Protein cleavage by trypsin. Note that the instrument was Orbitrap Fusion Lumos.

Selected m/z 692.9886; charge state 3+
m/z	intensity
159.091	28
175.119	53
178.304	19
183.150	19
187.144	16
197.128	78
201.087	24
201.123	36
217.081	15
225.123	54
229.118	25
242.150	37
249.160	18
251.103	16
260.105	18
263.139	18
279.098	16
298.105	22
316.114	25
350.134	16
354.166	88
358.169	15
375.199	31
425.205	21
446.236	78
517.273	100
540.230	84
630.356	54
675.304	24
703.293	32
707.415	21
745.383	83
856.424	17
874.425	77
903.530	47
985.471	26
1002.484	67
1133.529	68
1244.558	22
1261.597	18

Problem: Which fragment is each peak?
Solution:
175.119  y1
375.199  y3
446.236  y4
517.273  y5
630.356  y6
745.383  y7
874.425  y8
1002.484  y9
1133.529  y10
225.123  b2
354.166  b3
425.205  b4
540.230  b5
703.293  b6
358.169  y3-NH3
1244.558  y11-NH3
197.128  a2
201.087  int(EA)
201.123  int(DL-CO)
229.118  int(DL)
242.150  int(LQ)
251.103  int(DY-CO)
260.105  int(QM)
279.098  int(DY)
298.105  int(EAD-H2O)
316.114  int(EAD)
350.134  int(ADY)

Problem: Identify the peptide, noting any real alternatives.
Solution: (pyro)-QLEADYLQMQEDLAAAER
Conf.: 0.99

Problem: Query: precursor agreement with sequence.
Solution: Calculated m/z 692.9896 implies an error of -1.4 ppm.

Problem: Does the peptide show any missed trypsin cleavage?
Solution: No missed sites.

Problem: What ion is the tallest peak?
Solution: The peak at m/z 517.273 is assigned to y5, which represents the last 5 residues (AAAER), charge 1+.